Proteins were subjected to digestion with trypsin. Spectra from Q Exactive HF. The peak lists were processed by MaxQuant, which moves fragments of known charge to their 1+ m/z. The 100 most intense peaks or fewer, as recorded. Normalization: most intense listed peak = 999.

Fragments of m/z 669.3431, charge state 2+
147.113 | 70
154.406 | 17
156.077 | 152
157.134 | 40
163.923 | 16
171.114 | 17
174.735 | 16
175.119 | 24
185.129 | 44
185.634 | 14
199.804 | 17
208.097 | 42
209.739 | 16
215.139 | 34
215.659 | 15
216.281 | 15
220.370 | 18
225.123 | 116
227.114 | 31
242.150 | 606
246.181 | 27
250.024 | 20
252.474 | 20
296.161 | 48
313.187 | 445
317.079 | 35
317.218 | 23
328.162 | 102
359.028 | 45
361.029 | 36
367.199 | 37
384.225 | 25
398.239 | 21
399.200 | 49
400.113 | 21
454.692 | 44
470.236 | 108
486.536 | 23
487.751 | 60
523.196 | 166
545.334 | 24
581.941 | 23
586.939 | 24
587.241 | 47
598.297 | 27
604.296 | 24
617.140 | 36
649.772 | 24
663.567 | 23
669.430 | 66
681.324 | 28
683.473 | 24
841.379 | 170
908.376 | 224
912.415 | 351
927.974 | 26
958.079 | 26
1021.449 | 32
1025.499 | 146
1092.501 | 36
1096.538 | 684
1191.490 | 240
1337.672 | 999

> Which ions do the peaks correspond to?
y1 156.077
y2 227.114
y3 328.162
y4 399.200
y5 470.236
y6 598.297
y8 841.379
y9 912.415
y10 1025.499
y11 1096.538
b2 242.150
b3 313.187
b2-NH3 225.123
b3-NH3 296.161
int(AL-CO) 157.134
int(AL) 185.129
int(QALA) 384.225

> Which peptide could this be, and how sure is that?
LQALANEQAATAH [firm, 99%]

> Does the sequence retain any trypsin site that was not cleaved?
Zero missed sites.